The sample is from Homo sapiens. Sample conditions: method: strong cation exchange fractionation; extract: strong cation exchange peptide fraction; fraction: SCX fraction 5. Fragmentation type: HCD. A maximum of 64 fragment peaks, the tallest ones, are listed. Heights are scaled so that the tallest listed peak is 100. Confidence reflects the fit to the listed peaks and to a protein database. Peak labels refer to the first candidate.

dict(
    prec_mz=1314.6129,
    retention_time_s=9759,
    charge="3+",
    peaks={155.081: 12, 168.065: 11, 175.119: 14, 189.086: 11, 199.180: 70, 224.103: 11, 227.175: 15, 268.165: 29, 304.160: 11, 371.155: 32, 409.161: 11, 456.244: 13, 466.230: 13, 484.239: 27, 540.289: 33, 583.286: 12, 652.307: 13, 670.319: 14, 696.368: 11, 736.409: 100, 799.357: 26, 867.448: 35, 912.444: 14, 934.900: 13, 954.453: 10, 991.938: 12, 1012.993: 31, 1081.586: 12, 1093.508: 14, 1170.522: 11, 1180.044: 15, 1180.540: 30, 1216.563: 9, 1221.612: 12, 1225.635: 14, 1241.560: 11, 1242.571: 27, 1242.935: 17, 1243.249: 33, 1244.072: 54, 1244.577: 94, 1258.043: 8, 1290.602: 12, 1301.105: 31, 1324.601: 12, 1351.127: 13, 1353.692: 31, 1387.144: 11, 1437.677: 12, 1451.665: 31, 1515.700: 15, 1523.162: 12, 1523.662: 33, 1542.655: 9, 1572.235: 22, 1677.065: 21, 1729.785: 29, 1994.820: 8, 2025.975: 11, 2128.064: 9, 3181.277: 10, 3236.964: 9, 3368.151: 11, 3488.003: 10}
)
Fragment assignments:
175.119  y(1)
304.160  y(2)
540.289  y(4)
736.409  y(6)
867.448  y(7)
1081.586  y(9)
1225.635  y(11)
1353.692  y(12)
1012.993  y(18)(2+)
1180.044  y(21)(2+)
1244.072  y(23)(2+)
1351.127  y(25)(2+)
1515.700  y(28)(2+)
1572.235  y(29)(2+)
1729.785  y(31)(2+)
371.155  b(4)
484.239  b(5)
670.319  b(6)
799.357  b(7)
912.444  b(8)
1170.522  b(10)
1241.560  b(11)
466.230  b(5)-H2O
652.307  b(6)-H2O
1324.601  b(12)-H2O
1437.677  b(13)-H2O
189.086  a(2)
456.244  a(5)
155.081  internal PG
268.165  internal PGL
583.286  internal PGLWE
696.368  internal PGLWEL
1180.540  y(21)(2+) iso1
1244.577  y(23)(2+) iso1
Match: DTPGLWELEEATLGASSC[Carbamidomethyl]PC[Carbamidomethyl]VESVQGSTLMPVHVER (confident)
Modified residues: carbamidomethylation on C18 and carbamidomethylation on C20
Elemental formula: C167H265N45O59S3
Calculated monoisotopic mass: 3940.8281 Da
Intensity explained: 62%
Source protein: Plexin-B1 (PLXNB1, O43157)
Protein positions: 896-931
Species: Homo sapiens